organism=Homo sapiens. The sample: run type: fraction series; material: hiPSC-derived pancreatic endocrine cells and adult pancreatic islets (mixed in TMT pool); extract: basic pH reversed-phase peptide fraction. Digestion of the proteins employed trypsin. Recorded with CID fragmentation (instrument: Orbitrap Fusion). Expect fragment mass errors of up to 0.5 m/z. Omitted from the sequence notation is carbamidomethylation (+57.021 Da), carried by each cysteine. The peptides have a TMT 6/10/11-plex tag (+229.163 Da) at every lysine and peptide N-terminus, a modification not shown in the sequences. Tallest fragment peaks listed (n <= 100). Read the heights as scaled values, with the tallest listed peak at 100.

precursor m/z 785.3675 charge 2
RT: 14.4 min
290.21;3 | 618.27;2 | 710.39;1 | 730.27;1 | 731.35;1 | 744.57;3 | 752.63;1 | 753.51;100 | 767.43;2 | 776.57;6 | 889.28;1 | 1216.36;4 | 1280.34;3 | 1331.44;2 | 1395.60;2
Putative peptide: STTQELM(+15.99)EDDR
Est. probability: 90%
Could also be: n/a
Chemical formula: C59[13C]4H105N16[15N]O27S
Monoisotopic mass: 1568.7191 Da
Precursor mass error: +0.9 ppm
Explained intensity: 8%
Source protein: Epiplakin (EPPK1, P58107)
Protein positions: 2205-2215
Organism: Homo sapiens
Order not fixed by the main ion series: S1-D9
Annotated peaks: 290.21 -> y2; 618.27 -> y10-H2O++; 1280.34 -> b9; 1395.60 -> b10